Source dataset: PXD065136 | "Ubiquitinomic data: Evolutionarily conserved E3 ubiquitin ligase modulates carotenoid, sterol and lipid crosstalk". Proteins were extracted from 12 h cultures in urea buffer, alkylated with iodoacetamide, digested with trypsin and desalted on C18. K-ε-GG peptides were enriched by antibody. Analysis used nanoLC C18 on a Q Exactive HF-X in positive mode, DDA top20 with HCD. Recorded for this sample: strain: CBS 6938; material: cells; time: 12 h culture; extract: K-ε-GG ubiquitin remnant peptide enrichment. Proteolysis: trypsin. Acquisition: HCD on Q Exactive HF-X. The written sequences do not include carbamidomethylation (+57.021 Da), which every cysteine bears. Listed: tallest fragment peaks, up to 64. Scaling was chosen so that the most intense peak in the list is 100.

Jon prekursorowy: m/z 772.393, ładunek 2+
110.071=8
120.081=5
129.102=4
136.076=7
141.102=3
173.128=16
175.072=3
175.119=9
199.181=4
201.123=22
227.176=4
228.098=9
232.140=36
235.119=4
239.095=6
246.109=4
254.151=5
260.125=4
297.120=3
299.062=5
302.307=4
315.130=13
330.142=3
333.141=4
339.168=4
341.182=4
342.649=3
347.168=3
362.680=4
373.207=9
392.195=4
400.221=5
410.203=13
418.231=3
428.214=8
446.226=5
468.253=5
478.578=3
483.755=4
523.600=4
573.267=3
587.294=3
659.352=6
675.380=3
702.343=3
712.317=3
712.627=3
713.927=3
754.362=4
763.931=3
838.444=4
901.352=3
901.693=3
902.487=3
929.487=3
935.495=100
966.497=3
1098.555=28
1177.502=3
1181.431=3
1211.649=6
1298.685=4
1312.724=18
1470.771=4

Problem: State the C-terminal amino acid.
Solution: The residue is arginine (R).

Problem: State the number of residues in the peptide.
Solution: 15 residues long.

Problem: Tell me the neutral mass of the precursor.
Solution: M = (m/z − 1.00728) × 2 = 1542.771 Da.

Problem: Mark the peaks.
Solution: 175.119 [y1 +R], 675.380 [y7], 838.444 [y8 +Y], 935.495 [y9 +P], 468.253 [y9^2+], 1098.555 [y10 +Y], 1211.649 [y11 +L], 1298.685 [y12 +S], 175.072 [b2 +SS], 246.109 [b3 +A], 333.141 [b4 +S], 446.226 [b5 +L], 228.098 [b3-H2O], 315.130 [b4-H2O], 428.214 [b5-H2O], 418.231 [a5], 173.128 [SL-CO internal], 201.123 [SL internal], 136.076 [Y immonium]

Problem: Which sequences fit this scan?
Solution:
1) SSASLYPYSSAAIAR	0.99

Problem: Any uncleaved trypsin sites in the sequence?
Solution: Missed sites: 0.